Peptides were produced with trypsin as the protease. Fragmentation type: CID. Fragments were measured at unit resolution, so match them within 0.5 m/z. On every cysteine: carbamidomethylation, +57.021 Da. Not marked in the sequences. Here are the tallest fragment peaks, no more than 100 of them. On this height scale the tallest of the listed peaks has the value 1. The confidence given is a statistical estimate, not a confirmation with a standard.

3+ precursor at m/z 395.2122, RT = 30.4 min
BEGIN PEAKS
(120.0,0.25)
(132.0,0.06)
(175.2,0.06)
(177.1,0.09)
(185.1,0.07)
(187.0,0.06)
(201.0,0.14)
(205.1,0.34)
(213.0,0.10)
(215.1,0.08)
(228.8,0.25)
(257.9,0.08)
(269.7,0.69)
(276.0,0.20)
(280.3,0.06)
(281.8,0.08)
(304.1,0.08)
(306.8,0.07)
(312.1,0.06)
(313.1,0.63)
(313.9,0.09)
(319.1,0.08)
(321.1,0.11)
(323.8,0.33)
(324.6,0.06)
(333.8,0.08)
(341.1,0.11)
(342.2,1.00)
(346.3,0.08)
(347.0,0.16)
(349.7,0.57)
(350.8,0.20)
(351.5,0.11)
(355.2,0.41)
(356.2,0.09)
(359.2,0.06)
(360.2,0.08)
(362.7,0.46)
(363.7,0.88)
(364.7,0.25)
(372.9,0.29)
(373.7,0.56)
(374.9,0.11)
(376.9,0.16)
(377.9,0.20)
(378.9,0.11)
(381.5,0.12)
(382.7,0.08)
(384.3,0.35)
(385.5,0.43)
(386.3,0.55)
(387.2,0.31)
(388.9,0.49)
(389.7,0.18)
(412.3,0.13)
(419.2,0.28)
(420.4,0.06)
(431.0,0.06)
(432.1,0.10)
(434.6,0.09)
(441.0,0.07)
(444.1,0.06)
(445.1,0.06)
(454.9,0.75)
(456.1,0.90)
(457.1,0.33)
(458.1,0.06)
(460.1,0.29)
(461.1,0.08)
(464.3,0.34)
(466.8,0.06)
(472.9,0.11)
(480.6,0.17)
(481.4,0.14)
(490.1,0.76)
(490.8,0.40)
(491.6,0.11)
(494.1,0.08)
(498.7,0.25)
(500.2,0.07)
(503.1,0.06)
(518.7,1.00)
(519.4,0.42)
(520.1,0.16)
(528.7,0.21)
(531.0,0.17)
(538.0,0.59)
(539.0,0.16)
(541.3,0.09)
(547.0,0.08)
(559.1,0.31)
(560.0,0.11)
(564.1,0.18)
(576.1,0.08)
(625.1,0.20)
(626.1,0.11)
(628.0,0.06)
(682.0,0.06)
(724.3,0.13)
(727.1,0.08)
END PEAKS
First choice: FGAAIVSPEHR 99%
PTMs: none
Intensity explained: 32%
Cleavages seen: 9 of 10
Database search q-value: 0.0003
Explained peaks:
m/z 205.1: b2
m/z 257.9: b3-H2O
m/z 276.0: b3
m/z 312.1: y2
m/z 313.1: y5²⁺
m/z 323.8: b7²⁺
m/z 347.0: b4
m/z 362.7: y6²⁺
m/z 419.2: y7²⁺
m/z 441.0: y3
m/z 454.9: y8²⁺
m/z 460.1: b5
m/z 461.1: b5 13C
m/z 490.1: y9²⁺
m/z 518.7: y10²⁺
m/z 520.1: y4-H2O
m/z 538.0: y4
m/z 539.0: y4 13C
m/z 559.1: b6
m/z 560.0: b6 13C
m/z 625.1: y5
m/z 724.3: y6